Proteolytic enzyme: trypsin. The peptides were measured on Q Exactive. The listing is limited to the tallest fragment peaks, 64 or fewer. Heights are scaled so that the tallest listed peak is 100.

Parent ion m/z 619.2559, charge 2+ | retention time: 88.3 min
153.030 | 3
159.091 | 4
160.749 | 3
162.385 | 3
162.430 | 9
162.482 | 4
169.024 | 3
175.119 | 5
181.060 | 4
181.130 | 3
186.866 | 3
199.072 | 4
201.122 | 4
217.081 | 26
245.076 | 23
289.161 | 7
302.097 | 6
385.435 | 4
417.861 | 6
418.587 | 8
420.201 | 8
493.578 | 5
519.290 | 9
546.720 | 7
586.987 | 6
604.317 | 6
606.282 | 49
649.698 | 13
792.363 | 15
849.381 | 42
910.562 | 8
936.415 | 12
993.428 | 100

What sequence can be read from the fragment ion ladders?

The precursor is at m/z 619.2559, its charge is 2+, and its neutral mass is 1236.497 Da.

Beginning at water plus a proton (19.018), read the y ions from the C-terminus:
y1 175.119: +156.101 = R
y2 289.161: +114.042 = N
y3 420.201: +131.040 = M
y4 606.282: +186.081 = W
y5 792.363: +186.081 = W
y6 849.381: +57.018 = G
y7 936.415: +87.034 = S
y8 993.428: +57.013 = G
Spacing between the final y ion and MH+: 244.08 = a gap that may be D + E, or M(+15.99) + P (this step gives no order)

b ions, from the N-terminus, starting at a proton (1.007):
b2 245.076: +244.069 = a gap that may be D + E, or M(+15.99) + P (this step gives no order)
b3 302.097: +57.021 = G

So far the sequence reads <244.069>GSGWWMNR, with masses in place of the unread parts.

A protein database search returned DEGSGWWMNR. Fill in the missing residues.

244.069 = DE (calculated 244.070)
Calculated mass 1236.498 Da; observed 1236.497 Da.

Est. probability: 99%
Peaks accounted for:
175.119,y1 +R
289.161,y2 +N
420.201,y3 +M
606.282,y4 +W
792.363,y5 +W
849.381,y6 +G
936.415,y7 +S
993.428,y8 +G
245.076,b2 +DE
302.097,b3 +G
217.081,a2
159.091,Imm-W